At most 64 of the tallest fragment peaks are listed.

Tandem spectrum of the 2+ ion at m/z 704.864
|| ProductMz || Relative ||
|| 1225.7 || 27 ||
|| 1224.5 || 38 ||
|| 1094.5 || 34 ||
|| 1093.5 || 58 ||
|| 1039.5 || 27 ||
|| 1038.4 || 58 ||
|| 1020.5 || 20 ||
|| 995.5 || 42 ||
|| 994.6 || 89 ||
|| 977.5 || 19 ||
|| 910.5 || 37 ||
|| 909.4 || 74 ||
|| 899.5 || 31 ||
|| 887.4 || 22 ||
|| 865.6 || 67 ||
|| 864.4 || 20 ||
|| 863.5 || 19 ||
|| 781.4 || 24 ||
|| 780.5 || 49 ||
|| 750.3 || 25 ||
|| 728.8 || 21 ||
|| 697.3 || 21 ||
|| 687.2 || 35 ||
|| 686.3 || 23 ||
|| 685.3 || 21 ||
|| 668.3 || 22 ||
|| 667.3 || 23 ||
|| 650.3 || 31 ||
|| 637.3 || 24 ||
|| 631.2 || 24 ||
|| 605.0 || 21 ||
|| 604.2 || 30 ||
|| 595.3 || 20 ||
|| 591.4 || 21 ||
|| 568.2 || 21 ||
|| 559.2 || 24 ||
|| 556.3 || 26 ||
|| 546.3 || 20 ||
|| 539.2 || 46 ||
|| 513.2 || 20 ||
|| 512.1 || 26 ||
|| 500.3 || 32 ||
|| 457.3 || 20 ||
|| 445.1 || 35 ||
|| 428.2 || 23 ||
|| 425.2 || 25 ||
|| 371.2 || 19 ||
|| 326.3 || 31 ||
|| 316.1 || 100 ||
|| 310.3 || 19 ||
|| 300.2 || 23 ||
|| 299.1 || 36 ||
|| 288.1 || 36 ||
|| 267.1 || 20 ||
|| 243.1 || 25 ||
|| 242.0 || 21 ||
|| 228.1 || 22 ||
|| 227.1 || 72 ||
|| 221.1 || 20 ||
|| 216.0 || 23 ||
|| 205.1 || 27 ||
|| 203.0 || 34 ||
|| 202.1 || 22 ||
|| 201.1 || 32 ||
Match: AIWEELQNVVHA [99%]
Modifications: none | Calculated mass: 1407.7147 Da | Matched intensity: 30% | Backbone bonds with an ion: 9 of 11 | Protein match: Protein BOLA4, chloroplastic/mitochondrial (BOLA4, Q9LF68) | Species: Arabidopsis thaliana | Termini: one end was not made by the enzyme | Order taken from the database: A1-I2, H11-A12
Assignments: 227.1 [y(2)+] | 326.3 [y(3)+] | 371.2 [b(3)+] | 425.2 [y(4)+] | 500.3 [b(4)+] | 539.2 [y(5)+] | 667.3 [y(6)+] | 780.5 [y(7)+] | 781.4 [y(7)+ M+1] | 909.4 [y(8)+] | 910.5 [y(8)+ M+1] | 1020.5 [y(9)-H2O+] | 1038.4 [y(9)+] | 1039.5 [y(9)+ M+1] | 1224.5 [y(10)+] | 1225.7 [y(10)+ M+1]

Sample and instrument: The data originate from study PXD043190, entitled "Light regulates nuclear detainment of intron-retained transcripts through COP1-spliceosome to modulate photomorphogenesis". In terms of species, the sample is from Arabidopsis thaliana. Experimental condition: genotype: DCS6 overexpression (YFP tag); treatment: immunoprecipitation bait DCS6 (YFP tag). Enzyme: trypsin. These are HCD spectra acquired on Orbitrap Fusion. Low-resolution MS/MS; allow 0.5 m/z on fragment masses.